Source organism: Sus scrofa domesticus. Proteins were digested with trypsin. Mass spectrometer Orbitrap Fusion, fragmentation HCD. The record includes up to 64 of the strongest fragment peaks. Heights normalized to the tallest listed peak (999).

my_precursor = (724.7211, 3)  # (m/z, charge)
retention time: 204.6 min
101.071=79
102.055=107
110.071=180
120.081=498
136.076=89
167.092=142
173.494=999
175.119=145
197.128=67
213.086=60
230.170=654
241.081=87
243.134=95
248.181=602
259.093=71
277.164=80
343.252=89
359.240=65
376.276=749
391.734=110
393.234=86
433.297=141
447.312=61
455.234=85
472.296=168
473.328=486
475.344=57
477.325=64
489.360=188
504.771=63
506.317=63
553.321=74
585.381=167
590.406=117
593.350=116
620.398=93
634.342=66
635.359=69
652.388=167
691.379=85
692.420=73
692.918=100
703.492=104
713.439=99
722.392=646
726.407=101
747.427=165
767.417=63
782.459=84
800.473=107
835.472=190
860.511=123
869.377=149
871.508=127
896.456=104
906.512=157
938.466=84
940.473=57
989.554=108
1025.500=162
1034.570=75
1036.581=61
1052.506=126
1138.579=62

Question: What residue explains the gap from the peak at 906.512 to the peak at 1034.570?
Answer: For a gap of 128.058, the match is glutamine (Q), with residue mass 128.059.

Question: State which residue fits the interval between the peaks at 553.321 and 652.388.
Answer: The gap is 99.067, which matches valine (V), residue mass 99.068.

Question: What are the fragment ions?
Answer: imm Q at 101.071 | imm E at 102.055 | imm H at 110.071 | imm Y at 136.076 | y1 at 175.119 | whole tag at 230.170 | y4 2+ at 277.164 | y3 at 359.240 | b1 at 393.234 | b2 at 506.317 | y4 at 553.321 | b3 at 593.350 | y5-NH3 at 635.359 | y5 at 652.388 | b4 at 722.392 | y6 at 767.417 | b5 at 835.472 | y7 at 896.456 | b6 at 906.512 | y8 at 1025.500 | b7 at 1034.570 | y9 at 1138.579

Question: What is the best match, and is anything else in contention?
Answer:
* [TMT6plex]-YLSELAQLEEDVH[Carbamidomethyl]LAR - 0.90